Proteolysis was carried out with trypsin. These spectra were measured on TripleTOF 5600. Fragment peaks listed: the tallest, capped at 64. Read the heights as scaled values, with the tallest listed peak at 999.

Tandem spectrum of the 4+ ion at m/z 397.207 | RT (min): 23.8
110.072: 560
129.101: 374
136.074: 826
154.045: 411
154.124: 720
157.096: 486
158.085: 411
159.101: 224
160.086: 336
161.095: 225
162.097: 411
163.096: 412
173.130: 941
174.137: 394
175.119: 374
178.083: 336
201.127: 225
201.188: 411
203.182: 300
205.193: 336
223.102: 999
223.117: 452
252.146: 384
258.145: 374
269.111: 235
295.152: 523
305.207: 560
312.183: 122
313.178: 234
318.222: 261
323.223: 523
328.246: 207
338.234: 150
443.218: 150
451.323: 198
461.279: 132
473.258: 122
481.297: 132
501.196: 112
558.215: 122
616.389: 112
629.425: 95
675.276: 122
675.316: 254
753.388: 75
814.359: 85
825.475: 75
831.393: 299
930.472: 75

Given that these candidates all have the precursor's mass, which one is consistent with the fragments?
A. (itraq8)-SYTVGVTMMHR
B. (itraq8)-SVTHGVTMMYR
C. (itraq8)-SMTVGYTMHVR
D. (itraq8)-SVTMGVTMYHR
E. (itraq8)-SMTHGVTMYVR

The answer is (itraq8)-SYTVGVTMMHR, option A. The number of matched b and y ions is 6 for A, 1 for B, 1 for C, 2 for D and 1 for E.

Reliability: confident, 99%
Labelled peaks: 175.119: y1; 312.183: y2; 443.218: y3; 675.316: y5; 831.393: y7; 930.472: y8; 295.152: y2-NH3; 814.359: y7-NH3; 258.145: int. TVG; 501.196: int. TMMH; 110.072: immonium H; 136.074: immonium Y